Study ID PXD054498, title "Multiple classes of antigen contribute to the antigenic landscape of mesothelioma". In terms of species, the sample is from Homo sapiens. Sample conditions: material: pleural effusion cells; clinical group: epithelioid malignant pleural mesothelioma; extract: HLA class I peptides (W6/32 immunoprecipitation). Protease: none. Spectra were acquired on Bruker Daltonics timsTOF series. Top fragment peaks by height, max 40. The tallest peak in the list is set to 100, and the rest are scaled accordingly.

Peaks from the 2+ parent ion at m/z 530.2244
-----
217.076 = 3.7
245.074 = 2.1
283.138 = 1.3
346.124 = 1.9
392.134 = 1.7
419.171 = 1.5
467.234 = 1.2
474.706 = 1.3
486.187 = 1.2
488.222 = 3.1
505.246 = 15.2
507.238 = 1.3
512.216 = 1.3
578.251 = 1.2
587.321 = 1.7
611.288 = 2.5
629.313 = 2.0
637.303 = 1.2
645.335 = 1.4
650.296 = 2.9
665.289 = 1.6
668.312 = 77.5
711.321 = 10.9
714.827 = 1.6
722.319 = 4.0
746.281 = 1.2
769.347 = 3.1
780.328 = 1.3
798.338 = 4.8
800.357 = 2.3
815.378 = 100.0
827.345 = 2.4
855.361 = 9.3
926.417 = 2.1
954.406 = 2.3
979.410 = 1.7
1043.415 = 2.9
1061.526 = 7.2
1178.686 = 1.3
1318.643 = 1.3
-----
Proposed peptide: DEFYRSGW (very strong, 99%)
Mods: none; Intensity explained: 82%; From protein: Tyrosine-protein kinase CSK (CSK, P41240); Position in protein: 181-188; Species: Homo sapiens
Ions assigned:
| m/z | ion |
|---|---|
| 217.076 | a2 |
| 245.074 | b2 |
| 392.134 | b3 |
| 419.171 | b7-18(2+) |
| 467.234 | int. FYR |
| 488.222 | y4-17 |
| 505.246 | y4 |
| 650.296 | y5-18 |
| 668.312 | y5 |
| 711.321 | b5 |
| 780.328 | b6-18 |
| 798.338 | b6 |
| 815.378 | y6 |
| 855.361 | b7 |
| 926.417 | y7-18 |